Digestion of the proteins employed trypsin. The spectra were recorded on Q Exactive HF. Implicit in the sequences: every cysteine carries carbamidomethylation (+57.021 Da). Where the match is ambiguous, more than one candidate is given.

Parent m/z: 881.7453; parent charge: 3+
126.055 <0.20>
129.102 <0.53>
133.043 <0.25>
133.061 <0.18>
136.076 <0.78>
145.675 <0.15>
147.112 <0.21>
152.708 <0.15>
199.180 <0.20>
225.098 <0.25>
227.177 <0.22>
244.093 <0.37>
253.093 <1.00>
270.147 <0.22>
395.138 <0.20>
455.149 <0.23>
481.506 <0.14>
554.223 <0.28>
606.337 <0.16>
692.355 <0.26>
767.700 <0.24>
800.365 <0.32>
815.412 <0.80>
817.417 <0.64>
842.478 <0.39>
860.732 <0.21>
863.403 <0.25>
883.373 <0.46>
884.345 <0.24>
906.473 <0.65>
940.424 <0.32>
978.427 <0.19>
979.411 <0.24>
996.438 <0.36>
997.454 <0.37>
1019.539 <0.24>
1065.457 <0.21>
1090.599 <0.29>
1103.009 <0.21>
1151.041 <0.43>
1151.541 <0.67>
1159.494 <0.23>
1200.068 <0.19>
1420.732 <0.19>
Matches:
1. DHSDVSNQLYACYAIGKDLQAM(ox)K (confidence 0.90)
Theoretical neutral mass: 2642.2105 Da; Share of listed intensity explained: 47%; Bonds covered: 10 of 22; Order not fixed by the main ion series: D1-H2, S3-D4, S6-L9, A11-Y13, G16-D18, L19-M22
Assignments: 129.102 = y1-H2O, 133.043 = imm. C(cam), 136.076 = imm. Y, 147.112 = y1, 225.098 = a2, 253.093 = b2, 395.138 = internal-YAC, 455.149 = b4, 554.223 = b5, 606.337 = y5, 842.478 = y8-CH4SO, 906.473 = y8, 978.427 = b9-H2O, 979.411 = b9-NH3, 996.438 = b9, 1019.539 = y9, 1090.599 = y10, 1159.494 = b10, 1420.732 = y13-CH4SO